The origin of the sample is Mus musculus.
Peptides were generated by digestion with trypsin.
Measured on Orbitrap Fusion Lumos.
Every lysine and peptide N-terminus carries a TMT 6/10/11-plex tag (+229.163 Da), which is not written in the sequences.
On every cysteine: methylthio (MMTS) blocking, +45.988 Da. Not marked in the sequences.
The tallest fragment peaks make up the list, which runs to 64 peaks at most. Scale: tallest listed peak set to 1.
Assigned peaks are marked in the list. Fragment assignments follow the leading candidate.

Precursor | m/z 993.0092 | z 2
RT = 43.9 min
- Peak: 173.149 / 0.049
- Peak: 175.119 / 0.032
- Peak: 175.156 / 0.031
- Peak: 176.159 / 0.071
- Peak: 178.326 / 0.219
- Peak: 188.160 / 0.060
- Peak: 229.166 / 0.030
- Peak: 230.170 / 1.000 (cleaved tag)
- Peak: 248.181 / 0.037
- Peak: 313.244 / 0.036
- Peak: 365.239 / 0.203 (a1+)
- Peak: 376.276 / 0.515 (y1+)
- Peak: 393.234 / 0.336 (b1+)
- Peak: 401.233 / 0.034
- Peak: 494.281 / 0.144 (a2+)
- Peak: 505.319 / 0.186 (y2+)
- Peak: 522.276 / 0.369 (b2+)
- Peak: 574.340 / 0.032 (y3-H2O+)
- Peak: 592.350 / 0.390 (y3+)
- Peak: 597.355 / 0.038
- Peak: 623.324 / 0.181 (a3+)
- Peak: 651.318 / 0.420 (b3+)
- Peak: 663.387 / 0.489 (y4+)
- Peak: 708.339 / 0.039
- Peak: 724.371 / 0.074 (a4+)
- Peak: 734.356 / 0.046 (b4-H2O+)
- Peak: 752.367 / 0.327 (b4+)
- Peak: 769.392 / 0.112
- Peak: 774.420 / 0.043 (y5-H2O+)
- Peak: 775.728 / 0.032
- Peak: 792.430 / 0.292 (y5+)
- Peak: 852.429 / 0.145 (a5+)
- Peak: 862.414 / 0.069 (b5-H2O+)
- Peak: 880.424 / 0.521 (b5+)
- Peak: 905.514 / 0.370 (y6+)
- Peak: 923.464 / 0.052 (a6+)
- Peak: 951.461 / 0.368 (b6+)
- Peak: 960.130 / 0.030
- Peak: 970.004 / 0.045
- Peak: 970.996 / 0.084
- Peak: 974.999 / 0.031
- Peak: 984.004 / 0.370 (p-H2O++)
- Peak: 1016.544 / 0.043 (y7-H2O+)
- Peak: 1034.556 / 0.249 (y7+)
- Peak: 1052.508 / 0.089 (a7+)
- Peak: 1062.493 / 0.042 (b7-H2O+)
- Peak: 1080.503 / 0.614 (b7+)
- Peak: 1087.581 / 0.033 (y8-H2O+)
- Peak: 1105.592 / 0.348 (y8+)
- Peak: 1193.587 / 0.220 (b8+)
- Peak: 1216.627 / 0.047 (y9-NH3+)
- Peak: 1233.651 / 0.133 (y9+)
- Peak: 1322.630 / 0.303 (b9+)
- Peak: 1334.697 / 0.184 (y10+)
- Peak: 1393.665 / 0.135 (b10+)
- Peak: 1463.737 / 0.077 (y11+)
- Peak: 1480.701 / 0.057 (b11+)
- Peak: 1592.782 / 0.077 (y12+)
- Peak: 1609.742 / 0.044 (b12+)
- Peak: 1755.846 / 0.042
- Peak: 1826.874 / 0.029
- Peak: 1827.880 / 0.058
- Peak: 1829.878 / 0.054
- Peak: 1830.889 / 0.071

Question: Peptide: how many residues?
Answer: It has 13 residues.

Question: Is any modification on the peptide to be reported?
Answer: Yes. Present: deamidation on Q12.

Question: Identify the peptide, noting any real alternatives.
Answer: YEETQAELEASQ[+0.9840]K
Chance of being right: 99%
Alternatives: none in contention

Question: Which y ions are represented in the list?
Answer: y1, y2, y3, y4, y5, y6, y7, y8, y9, y10, y11 and y12.